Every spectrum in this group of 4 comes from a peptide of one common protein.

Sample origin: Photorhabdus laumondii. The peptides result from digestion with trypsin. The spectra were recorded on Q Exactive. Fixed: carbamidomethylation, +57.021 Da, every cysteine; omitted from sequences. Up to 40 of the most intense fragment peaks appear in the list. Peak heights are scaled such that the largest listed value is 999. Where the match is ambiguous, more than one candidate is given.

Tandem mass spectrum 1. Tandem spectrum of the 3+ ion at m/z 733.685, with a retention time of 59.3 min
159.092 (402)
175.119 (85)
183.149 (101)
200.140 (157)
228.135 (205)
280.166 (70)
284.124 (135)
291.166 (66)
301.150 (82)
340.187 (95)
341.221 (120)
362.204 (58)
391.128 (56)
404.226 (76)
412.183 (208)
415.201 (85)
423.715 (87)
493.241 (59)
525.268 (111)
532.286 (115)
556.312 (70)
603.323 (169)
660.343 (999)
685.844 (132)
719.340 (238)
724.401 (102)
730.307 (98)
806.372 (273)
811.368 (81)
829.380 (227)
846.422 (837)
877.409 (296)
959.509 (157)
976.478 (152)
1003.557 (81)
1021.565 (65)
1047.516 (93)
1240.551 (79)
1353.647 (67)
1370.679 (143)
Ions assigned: 159.092: W immonium, 175.119: y1, 284.124: PAD internal, 301.150: AQT internal, 340.187: PIE internal, 391.128: b4, 404.226: y3, 412.183: PADQ internal, 415.201: y7-NH3^2, 423.715: y7^2, 525.268: PADQL internal, 532.286: y4, 603.323: y5, 660.343: y6, 685.844: y12^2, 730.307: b7, 811.368: b8-H2O, 829.380: b8, 846.422: y7, 959.509: y8, 1240.551: b12, 1353.647: b13, 1370.679: y12
Top candidate: DSMGPIEVPADQLWGAQTQR, probable

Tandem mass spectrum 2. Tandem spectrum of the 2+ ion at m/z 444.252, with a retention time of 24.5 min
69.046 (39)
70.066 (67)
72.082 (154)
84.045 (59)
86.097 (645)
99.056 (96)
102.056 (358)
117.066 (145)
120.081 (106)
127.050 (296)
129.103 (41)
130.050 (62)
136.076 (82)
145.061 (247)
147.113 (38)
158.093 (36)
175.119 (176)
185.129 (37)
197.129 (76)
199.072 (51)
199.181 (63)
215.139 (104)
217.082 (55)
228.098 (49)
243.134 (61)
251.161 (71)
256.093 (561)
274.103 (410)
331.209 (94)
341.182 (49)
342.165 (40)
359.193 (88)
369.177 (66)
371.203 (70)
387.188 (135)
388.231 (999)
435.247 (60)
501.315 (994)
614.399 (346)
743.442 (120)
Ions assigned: 72.082: V immonium, 84.045: E-H2O immonium, 86.097: L/I immonium, 102.056: E immonium, 117.066: a2, 127.050: b2-H2O, 145.061: b2, 158.093: y1-NH3, 175.119: y1, 199.072: SE-H2O internal, 215.139: EI-CO internal, 217.082: SE internal, 243.134: EI internal, 251.161: y5^2, 256.093: b3-H2O, 274.103: b3, 331.209: y3, 359.193: a4, 369.177: b4-H2O, 371.203: y4-NH3, 387.188: b4, 388.231: y4, 435.247: precursor-H2O^2, 501.315: y5, 614.399: y6, 743.442: y7
Top candidate: GSEILGGVR, confident

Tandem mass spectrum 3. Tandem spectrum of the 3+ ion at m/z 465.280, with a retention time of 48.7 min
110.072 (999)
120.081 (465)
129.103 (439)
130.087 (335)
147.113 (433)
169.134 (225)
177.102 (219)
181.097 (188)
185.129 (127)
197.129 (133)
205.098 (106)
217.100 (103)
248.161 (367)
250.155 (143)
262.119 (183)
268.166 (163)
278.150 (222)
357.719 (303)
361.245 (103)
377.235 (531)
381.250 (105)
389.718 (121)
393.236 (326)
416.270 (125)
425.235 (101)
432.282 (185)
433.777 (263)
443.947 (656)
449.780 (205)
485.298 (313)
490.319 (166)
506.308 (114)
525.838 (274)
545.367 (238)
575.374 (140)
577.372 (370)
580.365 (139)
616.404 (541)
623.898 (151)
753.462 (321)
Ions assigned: 110.072: H immonium, 129.103: y1-H2O, 130.087: y1-NH3, 147.113: y1, 169.134: PV-CO internal, 181.097: b2-CH4SO, 185.129: AL internal, 197.129: PV internal, 217.100: a2, 248.161: y2, 268.166: PVA internal, 361.245: y3, 377.235: y7^2, 381.250: PVAL internal, 389.718: b7^2, 416.270: y12^3, 425.235: b8^2, 432.282: y4, 433.777: y8^2, 443.947: precursor-CH4SO^3, 490.319: y9^2, 525.838: y10^2, 545.367: y5, 575.374: y11^2, 577.372: b6-CH4SO, 616.404: y6, 623.898: y12^2, 753.462: y7
Top candidate: M(+15.99)PVALIHALALTK, confident

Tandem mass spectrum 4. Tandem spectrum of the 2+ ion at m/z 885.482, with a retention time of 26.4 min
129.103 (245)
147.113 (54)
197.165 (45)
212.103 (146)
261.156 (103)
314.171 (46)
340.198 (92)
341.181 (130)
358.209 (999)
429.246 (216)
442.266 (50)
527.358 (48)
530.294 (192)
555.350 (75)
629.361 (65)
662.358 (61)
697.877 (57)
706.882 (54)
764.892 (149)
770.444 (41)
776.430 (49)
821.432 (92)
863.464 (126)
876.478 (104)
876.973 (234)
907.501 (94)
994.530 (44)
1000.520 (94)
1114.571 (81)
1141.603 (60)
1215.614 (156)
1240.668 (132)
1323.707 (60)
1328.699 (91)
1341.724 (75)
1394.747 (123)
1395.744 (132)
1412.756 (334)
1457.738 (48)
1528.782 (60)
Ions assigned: 129.103: y1-H2O, 147.113: y1, 212.103: PN internal, 261.156: y2, 314.171: LAE internal, 340.198: y3-H2O, 341.181: y3-NH3, 358.209: y3, 429.246: y4, 442.266: b4, 527.358: a5, 530.294: y5, 555.350: b5, 629.361: y6, 662.358: b12-H2O^2, 697.877: b13-H2O^2, 706.882: b13^2, 764.892: y14^2, 770.444: b7, 776.430: y7, 821.432: y15^2, 863.464: y8, 876.478: precursor-H2O^2, 876.973: precursor-NH3^2, 907.501: b8, 994.530: b9, 1000.520: y9, 1114.571: y10, 1141.603: b10, 1215.614: y11, 1240.668: b11, 1323.707: b12-H2O, 1328.699: y12, 1341.724: b12, 1394.747: b13-H2O, 1395.744: b13-H2O 13C, 1412.756: b13, 1457.738: y13, 1528.782: y14
Top candidate: KLAELTNHSFVTAPNK, confident

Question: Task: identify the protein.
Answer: Fumarate hydratase class II (fumC, Q7N4H8).

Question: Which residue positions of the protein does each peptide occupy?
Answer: DSMGPIEVPADQLWGAQTQR (9-28), MPVALIHALALTK (40-52), GSEILGGVR (114-122), KLAELTNHSFVTAPNK (249-264).

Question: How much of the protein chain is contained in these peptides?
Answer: The sequence coverage is 58 of 464 residues, equal to 12%.